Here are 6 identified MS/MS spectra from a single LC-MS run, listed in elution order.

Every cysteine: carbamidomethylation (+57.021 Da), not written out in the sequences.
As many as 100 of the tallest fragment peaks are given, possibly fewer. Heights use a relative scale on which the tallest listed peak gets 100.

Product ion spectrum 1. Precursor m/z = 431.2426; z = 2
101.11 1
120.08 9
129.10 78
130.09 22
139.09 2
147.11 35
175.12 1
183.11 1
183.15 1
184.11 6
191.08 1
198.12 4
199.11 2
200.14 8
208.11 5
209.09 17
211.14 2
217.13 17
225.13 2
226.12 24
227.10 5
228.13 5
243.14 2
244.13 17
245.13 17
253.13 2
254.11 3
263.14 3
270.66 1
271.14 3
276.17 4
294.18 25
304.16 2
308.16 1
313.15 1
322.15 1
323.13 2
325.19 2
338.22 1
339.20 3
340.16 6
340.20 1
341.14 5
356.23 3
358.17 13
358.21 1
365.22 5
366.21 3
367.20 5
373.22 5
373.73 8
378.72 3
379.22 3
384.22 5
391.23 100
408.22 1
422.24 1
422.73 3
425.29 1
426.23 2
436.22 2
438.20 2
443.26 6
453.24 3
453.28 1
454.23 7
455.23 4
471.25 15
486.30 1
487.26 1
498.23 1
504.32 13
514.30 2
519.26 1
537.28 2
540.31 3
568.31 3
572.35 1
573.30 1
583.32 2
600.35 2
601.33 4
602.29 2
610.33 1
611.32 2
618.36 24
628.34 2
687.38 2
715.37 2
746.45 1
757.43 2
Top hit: DKNIPFK, probability 0.99
Monoisotopic mass: 860.4756 Da
Precursor error: -5.7 ppm
Organism: Flavobacterium johnsoniae
Measured neutral mass: 860.471 Da
Marked peaks:
y1	147.11
y2	294.18
y3	391.23
y4	504.32
y5	618.36
y6	746.45
y6++	373.73
b2	244.13
b3	358.17
b4	471.25
b5	568.31
b6	715.37
y1-H2O	129.10
y1-NH3	130.09
y2-H2O	276.17
y3-H2O	373.22
y4-H2O	486.30
y5-NH3	601.33
y6-NH3++	365.22
b2-H2O	226.12
b2-NH3	227.10
b3-H2O	340.16
b3-NH3	341.14
b4-H2O	453.24
b4-NH3	454.23
a4	443.26
a5	540.31
a6	687.38
prec-H2O++	422.24
prec-NH3++	422.73
int(IP-CO)	183.15
int(NI-CO)	200.14
int(IP)	211.14
int(PF-CO)	217.13
int(NI)	228.13
int(KN)	243.14
int(PF)	245.13
int(NIP)	325.19
int(KNI)	356.23
int(IPF)	358.21
int(KNIP)	453.28
immonium K	101.11
immonium F	120.08

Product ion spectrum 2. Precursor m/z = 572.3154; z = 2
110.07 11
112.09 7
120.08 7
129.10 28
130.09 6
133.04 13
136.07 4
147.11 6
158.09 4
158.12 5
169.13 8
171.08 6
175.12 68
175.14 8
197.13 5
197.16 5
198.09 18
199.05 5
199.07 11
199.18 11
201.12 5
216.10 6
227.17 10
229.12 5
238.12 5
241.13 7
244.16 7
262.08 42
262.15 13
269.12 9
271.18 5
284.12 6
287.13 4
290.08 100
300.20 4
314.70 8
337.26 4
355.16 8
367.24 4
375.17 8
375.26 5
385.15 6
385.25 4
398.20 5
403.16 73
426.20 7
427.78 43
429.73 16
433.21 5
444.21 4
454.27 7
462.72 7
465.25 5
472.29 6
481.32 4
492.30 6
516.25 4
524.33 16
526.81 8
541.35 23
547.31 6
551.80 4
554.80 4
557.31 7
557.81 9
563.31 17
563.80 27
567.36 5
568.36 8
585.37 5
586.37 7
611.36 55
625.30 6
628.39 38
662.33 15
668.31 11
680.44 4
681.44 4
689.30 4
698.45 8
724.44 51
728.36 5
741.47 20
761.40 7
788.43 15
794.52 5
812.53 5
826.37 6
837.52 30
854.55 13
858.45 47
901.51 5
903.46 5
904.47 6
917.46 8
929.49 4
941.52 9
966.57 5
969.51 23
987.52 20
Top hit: CELISPIRR, probability 0.99
Monoisotopic mass: 1142.6230 Da
Precursor error: -5.9 ppm
Organism: Flavobacterium johnsoniae
Measured neutral mass: 1142.616 Da
Marked peaks:
y1	175.12
y4	541.35
y4++	271.18
y5	628.39
y5++	314.70
y6	741.47
y7	854.55
y7++	427.78
y8++	492.30
b2	290.08
b3	403.16
b4	516.25
b8	969.51
y1-NH3	158.09
y4-NH3	524.33
y5-NH3	611.36
y6-NH3	724.44
y7-NH3	837.52
y8-NH3	966.57
b3-H2O	385.15
a1	133.04
a2	262.08
a3	375.17
a8	941.52
prec-H2O++	563.31
prec-NH3++	563.80
int(LI-CO)	199.18
int(IS)	201.12
int(LI)	227.17
int(PIR)	367.24
int(SPIR)	454.27
immonium R-NH3	112.09

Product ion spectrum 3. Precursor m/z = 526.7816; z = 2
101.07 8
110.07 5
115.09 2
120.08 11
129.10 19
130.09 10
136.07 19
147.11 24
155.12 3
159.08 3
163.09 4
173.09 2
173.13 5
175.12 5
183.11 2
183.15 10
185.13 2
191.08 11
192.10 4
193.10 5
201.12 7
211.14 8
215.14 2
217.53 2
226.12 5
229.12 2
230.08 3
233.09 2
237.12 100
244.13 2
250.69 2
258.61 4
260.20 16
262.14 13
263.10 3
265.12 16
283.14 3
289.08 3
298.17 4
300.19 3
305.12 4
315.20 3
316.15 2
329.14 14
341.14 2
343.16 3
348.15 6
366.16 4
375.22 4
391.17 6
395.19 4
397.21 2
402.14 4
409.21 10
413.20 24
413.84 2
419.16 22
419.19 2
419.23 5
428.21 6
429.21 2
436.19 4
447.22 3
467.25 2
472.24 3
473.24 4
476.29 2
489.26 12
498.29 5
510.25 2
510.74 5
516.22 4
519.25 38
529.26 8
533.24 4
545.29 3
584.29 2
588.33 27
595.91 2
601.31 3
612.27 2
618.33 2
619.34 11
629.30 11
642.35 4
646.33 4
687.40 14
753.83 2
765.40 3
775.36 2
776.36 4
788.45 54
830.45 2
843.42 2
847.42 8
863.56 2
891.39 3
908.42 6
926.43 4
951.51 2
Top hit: TYTVVNDIK, probability 0.99
Monoisotopic mass: 1051.5550 Da
Precursor error: -6.0 ppm
Organism: Flavobacterium johnsoniae
Measured neutral mass: 1051.549 Da
Marked peaks:
y1	147.11
y2	260.20
y3	375.22
y4	489.26
y5	588.33
y6	687.40
y7	788.45
y8	951.51
b2	265.12
b3	366.16
y1-H2O	129.10
y1-NH3	130.09
y4-NH3	472.24
y8-H2O++	467.25
b3-H2O	348.15
b4-H2O	447.22
b7-H2O	775.36
a2	237.12
int(TV-CO)	173.13
int(TV-H2O)	183.11
int(TV)	201.12
int(DI)	229.12
int(ND)	230.08
int(TVV)	300.19
int(VND)	329.14
int(NDI)	343.16
int(VVND)	428.21
immonium Y	136.07

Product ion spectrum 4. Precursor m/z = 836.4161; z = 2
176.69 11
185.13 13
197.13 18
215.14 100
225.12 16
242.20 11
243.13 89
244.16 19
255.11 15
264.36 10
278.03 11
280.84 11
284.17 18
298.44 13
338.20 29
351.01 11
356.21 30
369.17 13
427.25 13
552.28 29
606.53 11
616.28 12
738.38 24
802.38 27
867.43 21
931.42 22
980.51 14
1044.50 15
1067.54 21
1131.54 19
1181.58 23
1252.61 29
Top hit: EIIANSIESVM(ox)NAHK, probability 0.99
Monoisotopic mass: 1670.8298 Da
Precursor error: -7.2 ppm
Organism: Flavobacterium johnsoniae
Measured neutral mass: 1670.818 Da
Marked peaks:
y2	284.17
y5	616.28
y7	802.38
y8	931.42
y9	1044.50
y10	1131.54
b2	243.13
b3	356.21
b4	427.25
y5-CH4SO	552.28
y7-CH4SO	738.38
y8-CH4SO	867.43
y9-CH4SO	980.51
y10-CH4SO	1067.54
y11-CH4SO	1181.58
y12-CH4SO	1252.61
b2-H2O	225.12
b3-H2O	338.20
a2	215.14
int(IA)	185.13

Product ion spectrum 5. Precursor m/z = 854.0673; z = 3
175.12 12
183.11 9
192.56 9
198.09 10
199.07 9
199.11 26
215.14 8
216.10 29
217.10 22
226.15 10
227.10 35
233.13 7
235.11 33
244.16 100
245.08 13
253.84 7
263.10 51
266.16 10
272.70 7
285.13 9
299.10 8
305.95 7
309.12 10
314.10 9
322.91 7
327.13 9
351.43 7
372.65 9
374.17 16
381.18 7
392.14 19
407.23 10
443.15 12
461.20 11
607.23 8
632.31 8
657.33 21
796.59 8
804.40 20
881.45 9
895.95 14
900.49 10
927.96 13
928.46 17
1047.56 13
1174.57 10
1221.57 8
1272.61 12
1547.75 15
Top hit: FDESQVPEFSM(ox)SIFHKDLYPK, probability 0.90
Monoisotopic mass: 2559.1992 Da
Precursor error: -7.5 ppm
Organism: Flavobacterium johnsoniae
Measured neutral mass: 2559.180 Da
Marked peaks:
y2	244.16
y3	407.23
y7	900.49
y8	1047.56
y15++	927.96
b2	263.10
b3	392.14
b5	607.23
y2-H2O	226.15
y15-CH4SO++	895.95
a2	235.11
int(PEF)	374.17
int(PEFS)	461.20
y15++ iso1	928.46

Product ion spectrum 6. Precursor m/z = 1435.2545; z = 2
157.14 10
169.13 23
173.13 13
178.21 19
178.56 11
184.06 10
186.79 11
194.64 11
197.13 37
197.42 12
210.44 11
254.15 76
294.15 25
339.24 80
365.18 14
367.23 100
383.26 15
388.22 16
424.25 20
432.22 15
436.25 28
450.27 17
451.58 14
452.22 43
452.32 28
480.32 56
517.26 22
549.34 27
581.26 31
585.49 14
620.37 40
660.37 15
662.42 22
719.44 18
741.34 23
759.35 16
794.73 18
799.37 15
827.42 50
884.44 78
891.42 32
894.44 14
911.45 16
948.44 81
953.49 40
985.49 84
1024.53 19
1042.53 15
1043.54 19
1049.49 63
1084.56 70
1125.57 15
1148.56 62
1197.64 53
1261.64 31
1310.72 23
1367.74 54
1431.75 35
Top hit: TVPVGILGTAEDATLGLIVTGPNVESAM(ox)K, probability 0.90
Monoisotopic mass: 2868.5154 Da
Precursor error: -7.3 ppm
Organism: Flavobacterium johnsoniae
Measured neutral mass: 2868.494 Da
Marked peaks:
y2	294.15
y3	365.18
y4	452.22
y5	581.26
y8	891.42
y9	948.44
y10	1049.49
y11	1148.56
y12	1261.64
y14	1431.75
y4-CH4SO	388.22
y5-CH4SO	517.26
y8-CH4SO	827.42
y9-CH4SO	884.44
y10-CH4SO	985.49
y11-CH4SO	1084.56
y12-CH4SO	1197.64
y13-CH4SO	1310.72
y14-CH4SO	1367.74
b5-H2O	436.25
b6-H2O	549.34
b7-H2O	662.42
b8-H2O	719.44
a2	173.13
int(PVG)	254.15
int(PVGI)	367.23
int(VGIL)	383.26
int(PVGIL)	480.32

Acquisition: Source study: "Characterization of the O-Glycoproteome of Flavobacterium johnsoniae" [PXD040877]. The specimen is from Flavobacterium johnsoniae UW101. The peptides come from proteins digested with trypsin. MS used: Orbitrap Fusion Lumos.